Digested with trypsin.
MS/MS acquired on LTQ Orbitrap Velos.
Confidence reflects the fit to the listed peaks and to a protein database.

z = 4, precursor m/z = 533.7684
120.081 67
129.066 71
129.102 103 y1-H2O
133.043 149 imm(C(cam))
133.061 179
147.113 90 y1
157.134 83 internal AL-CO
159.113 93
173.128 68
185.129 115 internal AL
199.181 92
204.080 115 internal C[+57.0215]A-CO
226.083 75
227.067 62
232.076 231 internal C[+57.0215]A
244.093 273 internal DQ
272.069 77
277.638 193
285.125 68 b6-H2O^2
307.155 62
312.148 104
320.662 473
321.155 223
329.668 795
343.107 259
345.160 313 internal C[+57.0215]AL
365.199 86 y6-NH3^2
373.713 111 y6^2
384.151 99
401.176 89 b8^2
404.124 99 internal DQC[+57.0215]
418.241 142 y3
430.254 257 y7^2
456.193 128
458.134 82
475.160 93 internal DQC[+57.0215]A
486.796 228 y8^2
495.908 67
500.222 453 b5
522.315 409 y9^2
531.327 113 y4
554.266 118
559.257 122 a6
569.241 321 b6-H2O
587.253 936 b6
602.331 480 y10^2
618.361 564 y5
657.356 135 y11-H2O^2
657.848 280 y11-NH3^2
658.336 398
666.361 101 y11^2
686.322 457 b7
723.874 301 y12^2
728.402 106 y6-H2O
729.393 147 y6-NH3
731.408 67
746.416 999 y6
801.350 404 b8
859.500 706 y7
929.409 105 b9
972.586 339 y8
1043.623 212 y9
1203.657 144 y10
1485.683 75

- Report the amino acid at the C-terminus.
  The residue is lysine (K).

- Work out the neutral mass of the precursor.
  From (m/z − 1.00728) × 4 we get 2131.044 Da.

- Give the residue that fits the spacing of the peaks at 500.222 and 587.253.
  The two peaks differ by 87.031; this matches serine (S), residue mass 87.032.

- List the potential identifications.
  GNRGDSVDQC[+57.0215]ALIQSIRDK, 0.99

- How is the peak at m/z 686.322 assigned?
  m/z 686.322, ion b7, the first 7 residues (GNRGDSV), charge 1+.

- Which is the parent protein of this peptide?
  Collagen alpha-3(VI) chain (Col6a3, E9PWQ3), residues 2365 to 2383.

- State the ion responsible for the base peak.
  m/z 746.416 is y6: the last 6 residues (QSIRDK), charge 1+.